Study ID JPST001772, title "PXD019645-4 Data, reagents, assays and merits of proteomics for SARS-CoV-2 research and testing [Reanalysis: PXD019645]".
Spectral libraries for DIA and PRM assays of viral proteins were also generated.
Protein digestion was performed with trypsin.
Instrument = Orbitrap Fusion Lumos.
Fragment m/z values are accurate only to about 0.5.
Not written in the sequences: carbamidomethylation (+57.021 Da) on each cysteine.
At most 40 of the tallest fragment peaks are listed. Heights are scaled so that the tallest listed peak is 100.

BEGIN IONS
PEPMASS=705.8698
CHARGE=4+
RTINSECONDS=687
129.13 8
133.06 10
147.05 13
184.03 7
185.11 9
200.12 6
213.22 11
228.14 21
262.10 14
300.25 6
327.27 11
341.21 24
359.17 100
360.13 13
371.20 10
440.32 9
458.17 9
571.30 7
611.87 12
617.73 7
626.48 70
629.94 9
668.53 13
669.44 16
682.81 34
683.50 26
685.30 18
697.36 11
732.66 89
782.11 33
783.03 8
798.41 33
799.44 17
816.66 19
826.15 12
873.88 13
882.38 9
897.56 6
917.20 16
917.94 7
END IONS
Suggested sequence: LGEAGIKNESHDIVVSNCVINLVPDK - 0.99
Modifications: only the fixed ones
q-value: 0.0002
Order not fixed by the main ion series: L1-E3, G5-K7, N8-D12, S16-N17
Interpreted peaks:
147.05,y1
262.10,y2
359.17,y3
458.17,y4
571.30,y5
685.30,y6
798.41,y7
897.56,y8
629.94,y11²⁺
300.25,b3
371.20,b4
669.44,b7
626.48,b12²⁺
682.81,b13²⁺
732.66,b14²⁺
782.11,b15²⁺
882.38,b17²⁺
129.13,y1-H2O
341.21,y3-H2O
873.88,b17-NH3²⁺ or b17-H2O²⁺
360.13,y3 M+1
799.44,y7 M+1